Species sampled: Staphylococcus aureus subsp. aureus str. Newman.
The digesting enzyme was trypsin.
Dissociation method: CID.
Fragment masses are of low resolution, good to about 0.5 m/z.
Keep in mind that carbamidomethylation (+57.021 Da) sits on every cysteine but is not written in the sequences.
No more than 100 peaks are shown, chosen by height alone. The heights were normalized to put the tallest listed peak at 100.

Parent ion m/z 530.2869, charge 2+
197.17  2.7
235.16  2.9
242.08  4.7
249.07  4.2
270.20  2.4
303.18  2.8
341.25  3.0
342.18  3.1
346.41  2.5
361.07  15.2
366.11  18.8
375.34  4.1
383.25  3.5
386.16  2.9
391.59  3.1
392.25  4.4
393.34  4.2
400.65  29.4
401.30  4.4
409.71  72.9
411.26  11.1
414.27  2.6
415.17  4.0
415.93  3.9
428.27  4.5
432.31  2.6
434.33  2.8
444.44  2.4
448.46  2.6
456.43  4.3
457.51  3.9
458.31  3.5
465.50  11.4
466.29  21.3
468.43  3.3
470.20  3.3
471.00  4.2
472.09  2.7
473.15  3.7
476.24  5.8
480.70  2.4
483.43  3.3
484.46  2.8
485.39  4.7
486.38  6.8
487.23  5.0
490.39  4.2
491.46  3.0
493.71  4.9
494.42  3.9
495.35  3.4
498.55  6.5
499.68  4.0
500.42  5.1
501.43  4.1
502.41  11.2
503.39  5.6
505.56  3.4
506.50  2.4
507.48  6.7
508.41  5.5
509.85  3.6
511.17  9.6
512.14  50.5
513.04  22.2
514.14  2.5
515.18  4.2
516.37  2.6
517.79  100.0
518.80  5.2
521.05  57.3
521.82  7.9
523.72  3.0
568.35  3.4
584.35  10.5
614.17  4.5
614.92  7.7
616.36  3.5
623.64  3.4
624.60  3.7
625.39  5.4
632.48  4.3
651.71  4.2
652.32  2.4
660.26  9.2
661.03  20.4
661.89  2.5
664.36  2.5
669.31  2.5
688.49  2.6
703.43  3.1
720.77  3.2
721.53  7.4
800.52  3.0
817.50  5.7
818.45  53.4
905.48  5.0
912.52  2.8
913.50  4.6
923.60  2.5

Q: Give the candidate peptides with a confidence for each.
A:
1. GALPHGVASDK[+8.0142] (0.99)

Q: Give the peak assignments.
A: y(8)++ at 409.71; precursor-H2O++ at 521.05; y(8) at 818.45; y(8)-H2O++ at 400.65; y(9)++ at 466.29; y(7)++ at 361.07; y(4)-NH3 at 411.26; y(6) at 584.35; b(5) at 476.24; b(10) at 905.48; b(3) at 242.08; y(4) at 428.27; b(7) at 632.48; y(2) at 270.20

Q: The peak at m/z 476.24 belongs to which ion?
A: It is b(5) at m/z 476.24: the first 5 residues (GALPH), charge 1+.

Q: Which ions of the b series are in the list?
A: b3, b5, b7 and b10.